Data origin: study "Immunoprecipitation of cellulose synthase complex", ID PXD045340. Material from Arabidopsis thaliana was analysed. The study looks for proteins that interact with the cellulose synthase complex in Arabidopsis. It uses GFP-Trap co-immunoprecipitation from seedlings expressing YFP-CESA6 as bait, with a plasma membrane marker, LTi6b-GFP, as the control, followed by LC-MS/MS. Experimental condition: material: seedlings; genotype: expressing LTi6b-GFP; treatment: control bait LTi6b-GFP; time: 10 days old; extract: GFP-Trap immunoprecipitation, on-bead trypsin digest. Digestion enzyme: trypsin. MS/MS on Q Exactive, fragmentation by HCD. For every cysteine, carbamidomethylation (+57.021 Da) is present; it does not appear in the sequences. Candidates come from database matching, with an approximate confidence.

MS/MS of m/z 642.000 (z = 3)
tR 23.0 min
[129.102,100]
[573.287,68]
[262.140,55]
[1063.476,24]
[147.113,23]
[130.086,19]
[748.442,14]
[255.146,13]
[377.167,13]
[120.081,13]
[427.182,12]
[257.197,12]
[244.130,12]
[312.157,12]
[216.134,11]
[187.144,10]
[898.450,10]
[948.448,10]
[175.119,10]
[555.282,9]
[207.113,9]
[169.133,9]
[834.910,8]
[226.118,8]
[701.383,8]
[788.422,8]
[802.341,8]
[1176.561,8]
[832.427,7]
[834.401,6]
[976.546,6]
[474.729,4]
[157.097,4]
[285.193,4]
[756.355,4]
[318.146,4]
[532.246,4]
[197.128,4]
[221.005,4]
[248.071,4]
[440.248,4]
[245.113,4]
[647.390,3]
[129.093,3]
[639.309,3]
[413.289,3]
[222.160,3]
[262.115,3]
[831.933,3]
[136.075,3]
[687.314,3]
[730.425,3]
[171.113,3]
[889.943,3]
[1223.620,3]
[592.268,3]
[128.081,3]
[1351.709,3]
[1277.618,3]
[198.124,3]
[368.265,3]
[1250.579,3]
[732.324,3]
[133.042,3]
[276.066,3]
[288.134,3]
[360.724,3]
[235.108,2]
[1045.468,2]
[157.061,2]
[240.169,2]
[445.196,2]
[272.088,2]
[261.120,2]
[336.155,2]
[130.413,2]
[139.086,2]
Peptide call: KKGVSFTIDCSKPVDDK (prob. 99%)
Mods: only the fixed ones; Monoisotopic mass: 1922.9772 Da; Bonds covered: 13 of 16; Precursor neutral mass: 1922.978 Da; Order not shown by the fragments: G3-V4, S5-F6, P13-V14
Peak labels:
- b2^2+, 129.102
- y5, 573.287
- y2, 262.140
- y9, 1063.476
- y1, 147.113
- y1-NH3, 130.086
- b7, 748.442
- y3, 377.167
- imm. F, 120.081
- internal PVDD, 427.182
- b2, 257.197
- y2-H2O, 244.130
- internal PVD, 312.157
- internal SK, 216.134
- y16^2+, 898.450
- y8, 948.448
- y5-H2O, 555.282
- internal SF-CO, 207.113
- internal PV-CO, 169.133
- y15^2+ M+1, 834.910
- y6, 701.383
- y7, 788.422
- y10, 1176.561
- y15^2+, 834.401
- b9, 976.546
- y8^2+, 474.729
- internal GV, 157.097
- internal KGV, 285.193
- y13^2+, 756.355
- internal SFT-H2O, 318.146
- y9^2+, 532.246
- internal PV, 197.128
- internal CS, 248.071
- y2-NH3, 245.113
- b6, 647.390
- y11^2+, 639.309
- b4, 413.289
- b15^2+, 831.933
- b7-H2O, 730.425
- y16-NH3^2+, 889.943
- b11, 1223.620
- b12, 1351.709
- y11, 1277.618
- internal SK-H2O, 198.124
- imm. C(cam), 133.042
- internal DC, 276.066
- internal SF, 235.108
- y9-H2O, 1045.468
- b2-NH3, 240.169
- internal SFT, 336.155